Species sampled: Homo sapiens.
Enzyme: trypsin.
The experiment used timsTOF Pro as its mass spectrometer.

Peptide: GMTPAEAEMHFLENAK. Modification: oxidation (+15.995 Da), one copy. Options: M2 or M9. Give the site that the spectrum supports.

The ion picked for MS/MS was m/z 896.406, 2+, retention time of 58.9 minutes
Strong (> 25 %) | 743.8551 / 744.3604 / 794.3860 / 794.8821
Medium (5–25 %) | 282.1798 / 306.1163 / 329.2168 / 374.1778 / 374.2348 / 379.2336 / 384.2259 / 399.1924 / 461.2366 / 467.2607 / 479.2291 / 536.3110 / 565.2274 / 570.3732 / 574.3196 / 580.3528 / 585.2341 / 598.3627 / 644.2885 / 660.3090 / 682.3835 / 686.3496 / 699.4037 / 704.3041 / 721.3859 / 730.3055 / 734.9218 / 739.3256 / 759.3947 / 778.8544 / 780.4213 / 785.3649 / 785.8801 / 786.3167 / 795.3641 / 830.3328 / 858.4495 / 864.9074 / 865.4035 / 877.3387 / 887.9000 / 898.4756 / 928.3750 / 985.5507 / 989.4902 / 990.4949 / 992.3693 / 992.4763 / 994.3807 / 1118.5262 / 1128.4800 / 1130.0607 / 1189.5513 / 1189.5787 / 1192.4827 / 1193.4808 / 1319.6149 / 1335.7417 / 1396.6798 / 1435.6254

The site turns out to be M2: GM(+15.99)TPAEAEMHFLENAK. For y13^2+ at 743.8551, y14^2+ at 794.3860 and y9 at 1118.5262, M2 gives a match and placement on M9 gives none.

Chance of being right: 99%
Fragment assignments: 306.1163 [b3], 461.2366 [y4], 574.3196 [y5], 585.2341 [b6-18], 721.3859 [y6], 739.3256 [b8-64], 743.8551 [y13^2+], 744.3604 [y13^2+ isotope], 785.3649 [y14-18^2+], 794.3860 [y14^2+], 794.8821 [y14^2+ isotope], 858.4495 [y7], 887.9000 [parent-17^2+], 989.4902 [y8], 1118.5262 [y9], 1189.5787 [y10]
Probably co-isolated: TVVGQITVDM(+15.99)MYGGM(+15.99)R (2+, m/z 895.42): 699.4037 [b7], 730.3055 [y6], 877.3387 [y7], 992.3693 [y8], 1192.4827 [y10]